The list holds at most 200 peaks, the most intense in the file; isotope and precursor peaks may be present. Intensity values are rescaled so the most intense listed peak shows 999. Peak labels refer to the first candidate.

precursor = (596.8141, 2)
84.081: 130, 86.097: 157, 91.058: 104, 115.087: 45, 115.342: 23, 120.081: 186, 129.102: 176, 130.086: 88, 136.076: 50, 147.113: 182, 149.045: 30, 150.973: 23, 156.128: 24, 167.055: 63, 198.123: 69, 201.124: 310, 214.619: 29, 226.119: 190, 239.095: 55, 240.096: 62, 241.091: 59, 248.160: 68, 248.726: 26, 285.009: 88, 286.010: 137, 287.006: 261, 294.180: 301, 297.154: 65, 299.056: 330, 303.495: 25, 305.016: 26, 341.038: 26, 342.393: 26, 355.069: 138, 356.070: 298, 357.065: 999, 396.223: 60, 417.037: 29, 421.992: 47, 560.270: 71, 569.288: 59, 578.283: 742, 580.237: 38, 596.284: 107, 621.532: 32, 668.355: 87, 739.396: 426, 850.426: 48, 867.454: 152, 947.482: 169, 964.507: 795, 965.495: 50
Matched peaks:
y1 +K: 147.113
y2 +T: 248.160
y5 +SYA: 569.288
y6 +V: 668.355
y7 +A: 739.396
y8 +Q: 867.454
y9 +P: 964.507
y1-H2O: 129.102
y1-NH3: 130.086
y8-NH3: 850.426
y9-NH3: 947.482
a2: 201.124
int PQA: 297.154
int PQAV: 396.223
imm. K-NH3: 84.081
imm. L/I: 86.097
imm. Y: 136.076
Interpretation: DLPQAVSYATK
Estimated probability: 99%
Other candidates: -
Elemental formula: C53H85N13O18; Cleavages seen: 7 of 10

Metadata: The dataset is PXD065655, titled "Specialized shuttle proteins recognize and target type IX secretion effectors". organism=Flavobacterium johnsoniae. Cells cross-linked with DSSO, lysed in DDM, anti-GFP agarose pull-down, short SDS-PAGE stacking, in-gel trypsin digest; nanoLC C18 50 cm, Q Exactive Plus, data-dependent top-10 HCD, label-free quantification. Sample details: strain: CJ1827 (streptomycin-resistant derivative of ATCC 17061); material: cell lysate; medium: Casitone Yeast Extract (CYE); extract: anti-GFP co-immunoprecipitation after DSSO cross-linking. enzyme=trypsin. Instrument | Q Exactive Plus. Note that fragments of known charge are reported as if singly charged.